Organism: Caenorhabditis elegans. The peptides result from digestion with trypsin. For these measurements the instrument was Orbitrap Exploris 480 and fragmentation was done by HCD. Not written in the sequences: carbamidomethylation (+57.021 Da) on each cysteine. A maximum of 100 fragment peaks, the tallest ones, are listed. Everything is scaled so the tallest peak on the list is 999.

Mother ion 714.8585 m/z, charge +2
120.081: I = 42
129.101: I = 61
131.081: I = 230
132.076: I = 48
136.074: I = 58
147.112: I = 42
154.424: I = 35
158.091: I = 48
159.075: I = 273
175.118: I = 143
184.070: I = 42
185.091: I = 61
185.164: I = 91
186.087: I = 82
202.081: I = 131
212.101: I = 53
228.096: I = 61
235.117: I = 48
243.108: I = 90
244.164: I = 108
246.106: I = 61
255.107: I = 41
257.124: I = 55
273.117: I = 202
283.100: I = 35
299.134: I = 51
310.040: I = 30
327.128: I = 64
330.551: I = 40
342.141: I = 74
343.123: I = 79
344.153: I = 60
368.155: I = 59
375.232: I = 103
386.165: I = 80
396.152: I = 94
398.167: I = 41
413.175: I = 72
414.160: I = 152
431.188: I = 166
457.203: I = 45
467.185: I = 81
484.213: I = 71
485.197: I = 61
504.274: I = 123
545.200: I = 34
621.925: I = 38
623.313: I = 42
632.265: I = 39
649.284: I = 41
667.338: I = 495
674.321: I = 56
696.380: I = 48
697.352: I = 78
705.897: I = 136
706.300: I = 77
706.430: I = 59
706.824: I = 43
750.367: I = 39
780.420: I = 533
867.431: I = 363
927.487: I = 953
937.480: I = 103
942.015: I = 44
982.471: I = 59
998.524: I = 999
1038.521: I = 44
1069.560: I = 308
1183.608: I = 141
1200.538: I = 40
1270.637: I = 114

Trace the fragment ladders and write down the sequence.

The precursor ion (m/z 714.8585, charge 2+) has a neutral mass of 1427.702 Da.

y series read C-terminus first; origin at water plus a proton (19.018):
y1 175.118: +156.100 = R
y3 375.232: +200.114 = maybe L/I + S, or T + V; order not shown
y4 504.274: +129.042 = E
y5 667.338: +163.064 = Y
y6 780.420: +113.082 = L/I
y7 927.487: +147.067 = F
y8 998.524: +71.037 = A
y9 1069.560: +71.036 = A
y10 1183.608: +114.048 = N
y11 1270.637: +87.029 = S
From: last y ion; to: whole peptide (MH+); difference: 158.07 = maybe A + S, or G + T; order not shown

From a start of one proton (1.007), the b ions read from the N-terminal end:
b2 159.075: +158.068 = maybe A + S, or G + T; order not shown
b3 246.106: +87.031 = S
b5 431.188: +185.082 = maybe A + N, or G + Q; order not shown
b7 649.284: +218.096 = maybe A + F; order not shown

Putting the steps together: {158.068}SNAAFLYE{200.114}R. This is not a full sequence. I and L are not distinguished.

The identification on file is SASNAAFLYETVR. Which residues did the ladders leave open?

Gap 158.068 -> SA (158.069)
Gap 200.114 -> TV (200.116)
Calculated mass 1427.704 Da; observed 1427.702 Da.

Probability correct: 0.99
Peaks accounted for: y1 (175.118), y3 (375.232), y4 (504.274), y5 (667.338), y6 (780.420), y7 (927.487), y8 (998.524), y9 (1069.560), y10 (1183.608), y11 (1270.637), b2 (159.075), b3 (246.106), b5 (431.188), b7 (649.284), y1-NH3 (158.091), b3-H2O (228.096), b4-H2O (342.141), b4-NH3 (343.123), b5-H2O (413.175), b5-NH3 (414.160), b6-H2O (484.213), b6-NH3 (485.197), b7-NH3 (632.265), a2 (131.081), internal-SN-H2O (184.070), internal-NA (186.087), internal-SN (202.081), internal-ASN-H2O (255.107), internal-NAA (257.124), internal-ASN (273.117), internal-ASNA (344.153), imm F (120.081), imm Y (136.074)